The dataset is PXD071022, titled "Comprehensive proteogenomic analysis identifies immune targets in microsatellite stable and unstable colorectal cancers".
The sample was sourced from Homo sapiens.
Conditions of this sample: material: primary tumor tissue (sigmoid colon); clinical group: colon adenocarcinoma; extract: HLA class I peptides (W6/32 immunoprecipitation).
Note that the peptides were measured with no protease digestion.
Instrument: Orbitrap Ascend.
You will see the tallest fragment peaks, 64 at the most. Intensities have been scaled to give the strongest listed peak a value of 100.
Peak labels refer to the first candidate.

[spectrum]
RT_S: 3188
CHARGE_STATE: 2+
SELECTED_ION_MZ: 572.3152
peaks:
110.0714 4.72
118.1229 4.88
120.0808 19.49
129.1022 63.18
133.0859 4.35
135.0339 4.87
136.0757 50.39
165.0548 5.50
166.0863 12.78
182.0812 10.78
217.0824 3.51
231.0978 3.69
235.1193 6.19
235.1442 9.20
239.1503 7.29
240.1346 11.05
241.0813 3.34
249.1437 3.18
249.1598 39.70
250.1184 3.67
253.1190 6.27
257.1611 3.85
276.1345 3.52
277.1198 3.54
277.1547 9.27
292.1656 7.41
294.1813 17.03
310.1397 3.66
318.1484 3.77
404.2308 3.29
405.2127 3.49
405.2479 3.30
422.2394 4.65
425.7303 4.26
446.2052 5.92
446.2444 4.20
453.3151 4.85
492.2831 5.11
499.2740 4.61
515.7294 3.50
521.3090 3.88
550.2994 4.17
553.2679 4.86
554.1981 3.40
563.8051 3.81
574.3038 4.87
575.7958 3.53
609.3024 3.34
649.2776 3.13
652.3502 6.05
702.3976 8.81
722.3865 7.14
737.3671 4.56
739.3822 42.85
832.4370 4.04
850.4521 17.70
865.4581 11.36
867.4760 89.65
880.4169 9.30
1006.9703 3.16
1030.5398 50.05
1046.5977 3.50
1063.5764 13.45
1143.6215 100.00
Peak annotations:
y1+: 166.0863
y2+: 294.1813
y3+: 422.2394
y4+: 521.3090
y5+: 652.3502
y6+: 739.3822
y7+: 867.4760
y8+: 1030.5398
b2+: 277.1547
b3+: 405.2479
b4+: 492.2831
b6+: 722.3865
b7+: 850.4521
b7++: 425.7303
y3-H2O+: 404.2308
y3-NH3+: 405.2127
b7-H2O+: 832.4370
a2+: 249.1598
precursor-NH3++: 563.8051
precursor+: 1143.6215
QK internal: 257.1611
YK internal: 292.1656
SMV internal: 318.1484
SMVQ internal: 446.2052
KSMV internal: 446.2444
F immonium: 120.0808
Y immonium: 136.0757
Peptide: IYKSMVQKF (99%)
Chemical formula: C54H86N12O13S | Monoisotopic mass: 1142.6158 Da | Intensity explained: 67% | Backbone bonds with an ion: 8 of 8 | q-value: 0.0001 | Protein's organism: Homo sapiens | Neutral mass: 1142.616 Da | Order not shown by the fragments: none